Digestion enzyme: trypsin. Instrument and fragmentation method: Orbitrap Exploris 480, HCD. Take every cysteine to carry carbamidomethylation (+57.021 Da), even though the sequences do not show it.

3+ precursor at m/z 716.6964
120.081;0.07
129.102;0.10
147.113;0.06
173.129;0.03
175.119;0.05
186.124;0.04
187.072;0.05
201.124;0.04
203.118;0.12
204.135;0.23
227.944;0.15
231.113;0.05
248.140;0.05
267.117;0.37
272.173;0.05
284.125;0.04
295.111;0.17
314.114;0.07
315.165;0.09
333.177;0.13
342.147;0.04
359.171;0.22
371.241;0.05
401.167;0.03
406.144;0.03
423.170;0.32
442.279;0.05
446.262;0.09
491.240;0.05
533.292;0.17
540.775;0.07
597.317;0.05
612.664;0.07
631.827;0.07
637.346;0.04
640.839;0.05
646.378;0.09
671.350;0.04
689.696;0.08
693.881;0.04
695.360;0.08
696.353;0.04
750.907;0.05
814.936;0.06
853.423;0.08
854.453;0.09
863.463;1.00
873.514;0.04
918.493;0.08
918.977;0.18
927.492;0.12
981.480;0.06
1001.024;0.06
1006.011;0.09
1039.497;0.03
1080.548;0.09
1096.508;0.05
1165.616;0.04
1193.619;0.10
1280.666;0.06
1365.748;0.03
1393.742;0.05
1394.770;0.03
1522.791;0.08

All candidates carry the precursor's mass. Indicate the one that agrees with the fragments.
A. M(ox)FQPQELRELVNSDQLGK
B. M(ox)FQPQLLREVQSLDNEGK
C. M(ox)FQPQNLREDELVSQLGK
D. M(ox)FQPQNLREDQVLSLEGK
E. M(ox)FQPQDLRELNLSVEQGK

The answer is D, M(ox)FQPQNLREDQVLSLEGK. b and y ions matched to peaks: 9 for A, 10 for B, 12 for C, 16 for D and 9 for E.

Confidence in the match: 99%
Matched peaks: y15^2+ at 863.463; a2 at 267.117; b3 at 423.170; y2 at 204.135; b3-CH4SO at 359.171; y16-NH3^2+ at 918.977; b2 at 295.111; y5 at 533.292; y3 at 333.177; y16^2+ at 927.492; y1-H2O at 129.102; y6 at 646.378; y15-H2O^2+ at 854.453; y4 at 446.262; y3-H2O at 315.165; y16-H2O^2+ at 918.493; p-CH4SO^3+ at 695.360; imm(F) at 120.081; y17^2+ at 1001.024; y1 at 147.113; y14^2+ at 814.936; y13^2+ at 750.907; b2-CH4SO at 231.113; int(EG) at 187.072; y12^2+ at 693.881; y11^2+ at 637.346; int(LS) at 201.124; y8 at 873.514; y2-H2O at 186.124; b3-NH3 at 406.144; int(LS-CO) at 173.129